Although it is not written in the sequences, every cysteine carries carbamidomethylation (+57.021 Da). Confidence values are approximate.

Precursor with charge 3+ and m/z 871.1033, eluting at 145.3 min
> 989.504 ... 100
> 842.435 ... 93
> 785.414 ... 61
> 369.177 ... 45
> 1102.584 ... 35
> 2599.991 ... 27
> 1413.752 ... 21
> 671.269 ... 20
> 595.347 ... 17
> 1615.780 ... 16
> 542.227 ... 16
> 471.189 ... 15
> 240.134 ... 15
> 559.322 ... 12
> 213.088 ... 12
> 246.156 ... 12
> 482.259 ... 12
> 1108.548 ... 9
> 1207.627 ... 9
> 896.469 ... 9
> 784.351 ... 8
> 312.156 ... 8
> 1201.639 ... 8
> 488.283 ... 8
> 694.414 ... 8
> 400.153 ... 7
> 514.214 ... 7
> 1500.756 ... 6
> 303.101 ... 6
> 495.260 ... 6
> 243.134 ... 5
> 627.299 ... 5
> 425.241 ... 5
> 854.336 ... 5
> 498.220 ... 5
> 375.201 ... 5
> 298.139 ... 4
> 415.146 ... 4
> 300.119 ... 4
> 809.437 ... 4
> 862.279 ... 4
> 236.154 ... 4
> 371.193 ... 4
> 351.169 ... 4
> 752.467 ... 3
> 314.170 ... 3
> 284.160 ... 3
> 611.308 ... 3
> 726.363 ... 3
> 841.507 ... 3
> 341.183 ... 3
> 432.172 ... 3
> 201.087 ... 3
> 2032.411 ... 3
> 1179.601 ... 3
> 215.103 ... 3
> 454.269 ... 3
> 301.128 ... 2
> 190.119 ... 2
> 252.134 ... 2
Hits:
  (+42.01)-MEPAAEILVDSPDVIFGPEAIEAR: high
Molecular formula: C116H183N27O39S
Calculated mass: 2610.2887 Da
Error: -0.2 ppm
Intensity explained: 81%
Protein's organism: Rattus norvegicus
Residues whose order the peaks leave open: M1-E2, L8-V9, P12-D13, P18-E19, A23-R24
Peak labels: 246.156 (y2), 375.201 (y3), 488.283 (y4), 559.322 (y5), 785.414 (y7), 842.435 (y8), 989.504 (y9), 495.260 (y9++), 1102.584 (y10), 1201.639 (y11), 1413.752 (y13), 1500.756 (y14), 1615.780 (y15), 303.101 (b2), 400.153 (b3), 471.189 (b4), 542.227 (b5), 671.269 (b6), 784.351 (b7), 201.087 (AE internal), 213.088 (PD internal), 215.103 (VD internal), 240.134 (PAA internal), 243.134 (EI internal), 298.139 (EPA internal), 300.119 (DSP internal), 312.156 (PDV internal), 314.170 (AEI internal), 369.177 (EPAA internal), 415.146 (DSPD internal), 425.241 (PDVI internal), 482.259 (PAAEI internal), 595.347 (PAAEIL internal)

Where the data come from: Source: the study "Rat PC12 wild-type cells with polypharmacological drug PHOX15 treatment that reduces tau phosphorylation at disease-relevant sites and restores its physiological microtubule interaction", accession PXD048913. The sample was taken from Rattus norvegicus. The proteins underwent trypsin digestion. Acquired on Q Exactive.